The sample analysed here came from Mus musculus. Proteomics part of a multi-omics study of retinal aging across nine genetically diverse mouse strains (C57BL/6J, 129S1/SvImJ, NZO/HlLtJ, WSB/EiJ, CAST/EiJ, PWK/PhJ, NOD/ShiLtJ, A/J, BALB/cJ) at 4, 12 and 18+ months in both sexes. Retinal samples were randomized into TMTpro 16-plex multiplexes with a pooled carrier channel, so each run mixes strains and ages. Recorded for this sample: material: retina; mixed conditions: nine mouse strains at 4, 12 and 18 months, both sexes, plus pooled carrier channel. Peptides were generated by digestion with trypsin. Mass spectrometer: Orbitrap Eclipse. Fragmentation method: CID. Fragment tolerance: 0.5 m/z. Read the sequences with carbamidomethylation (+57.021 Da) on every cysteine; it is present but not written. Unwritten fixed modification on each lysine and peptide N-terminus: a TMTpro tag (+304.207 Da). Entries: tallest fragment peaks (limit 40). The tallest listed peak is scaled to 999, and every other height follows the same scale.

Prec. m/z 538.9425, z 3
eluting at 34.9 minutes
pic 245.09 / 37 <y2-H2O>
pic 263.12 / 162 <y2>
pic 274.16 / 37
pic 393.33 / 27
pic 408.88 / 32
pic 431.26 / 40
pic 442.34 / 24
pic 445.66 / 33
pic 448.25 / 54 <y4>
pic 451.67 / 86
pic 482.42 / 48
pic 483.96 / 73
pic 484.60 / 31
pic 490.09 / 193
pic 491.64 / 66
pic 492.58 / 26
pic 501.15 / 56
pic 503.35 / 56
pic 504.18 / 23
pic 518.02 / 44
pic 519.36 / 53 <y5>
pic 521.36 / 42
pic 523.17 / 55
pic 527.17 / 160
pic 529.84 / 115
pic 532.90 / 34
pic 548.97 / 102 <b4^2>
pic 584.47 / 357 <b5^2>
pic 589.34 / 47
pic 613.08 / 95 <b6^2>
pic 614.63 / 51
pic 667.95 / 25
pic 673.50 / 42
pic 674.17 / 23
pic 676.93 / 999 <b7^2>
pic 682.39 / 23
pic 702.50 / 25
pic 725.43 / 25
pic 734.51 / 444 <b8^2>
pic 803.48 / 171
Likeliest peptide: KDEDAGQDE
Certainty: 0.98
Mods: only the fixed ones | Elemental formula: C54[13C]14H109N13[15N]4O27 | Monoisotopic mass: 1613.8030 Da | Precursor mass error: +1.7 ppm